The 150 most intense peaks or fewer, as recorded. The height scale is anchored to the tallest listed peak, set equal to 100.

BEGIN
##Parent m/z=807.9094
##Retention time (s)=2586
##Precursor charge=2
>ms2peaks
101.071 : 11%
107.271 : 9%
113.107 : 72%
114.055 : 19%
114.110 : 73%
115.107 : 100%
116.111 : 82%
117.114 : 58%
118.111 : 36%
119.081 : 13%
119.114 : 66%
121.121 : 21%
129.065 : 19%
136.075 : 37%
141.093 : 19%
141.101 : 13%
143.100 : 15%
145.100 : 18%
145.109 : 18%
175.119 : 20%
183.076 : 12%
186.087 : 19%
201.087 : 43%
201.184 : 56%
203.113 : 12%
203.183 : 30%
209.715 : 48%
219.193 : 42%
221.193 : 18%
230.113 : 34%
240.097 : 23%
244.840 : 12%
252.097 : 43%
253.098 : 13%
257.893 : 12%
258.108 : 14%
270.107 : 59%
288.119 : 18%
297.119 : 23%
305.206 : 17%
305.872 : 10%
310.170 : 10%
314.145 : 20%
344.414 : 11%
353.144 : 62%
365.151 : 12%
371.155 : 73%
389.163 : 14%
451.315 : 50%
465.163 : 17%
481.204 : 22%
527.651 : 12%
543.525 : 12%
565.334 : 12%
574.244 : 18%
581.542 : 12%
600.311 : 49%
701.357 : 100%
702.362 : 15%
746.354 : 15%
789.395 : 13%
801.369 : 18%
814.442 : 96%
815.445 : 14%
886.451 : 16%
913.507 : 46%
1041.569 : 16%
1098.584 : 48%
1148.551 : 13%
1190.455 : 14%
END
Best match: (ac)-ASSTQGQVITC(mmts)K(itraq8) (prob. 0.99)
Chemical formula: C59[13C]7H115N18[15N]O23S2
Theoretical neutral mass: 1613.8060 Da
Bonds covered: 10 of 11
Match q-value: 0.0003
Order not shown by the fragments: A1-S2
Annotated peaks:
  451.32 y(1)
  600.31 y(2)
  701.36 y(3)
  814.44 y(4)
  913.51 y(5)
  1041.57 y(6)
  1098.58 y(7)
  201.09 b(2)
  288.12 b(3)
  389.16 b(4)
  574.24 b(6)
  801.37 b(8)
  183.08 b(2)-H2O
  270.11 b(3)-H2O
  371.16 b(4)-H2O
  186.09 QG internal
  230.11 TQ internal
  314.15 QGQ internal
  101.07 immonium Q
  113.11 reporter
  114.11 reporter
  115.11 reporter
  116.11 reporter
  117.11 reporter
  118.11 reporter
  119.11 reporter
  121.12 reporter
  702.36 y(3) M+1
  815.45 y(4) M+1

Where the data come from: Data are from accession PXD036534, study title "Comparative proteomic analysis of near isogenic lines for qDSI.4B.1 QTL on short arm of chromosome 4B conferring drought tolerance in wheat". The material is from Triticum aestivum. Near-isogenic wheat lines differing at the drought tolerance QTL qDSI.4B.1 on chromosome 4BS (tolerant versus susceptible isolines) were grown under well-watered or drought stress conditions, and flag leaves were sampled 7 days after anthesis. Leaf proteomes were compared by iTRAQ 8-plex labelling to find proteins behind the tolerance, with three biological replicates. Peptides were generated by digestion with trypsin. For these measurements the instrument was Q Exactive HF.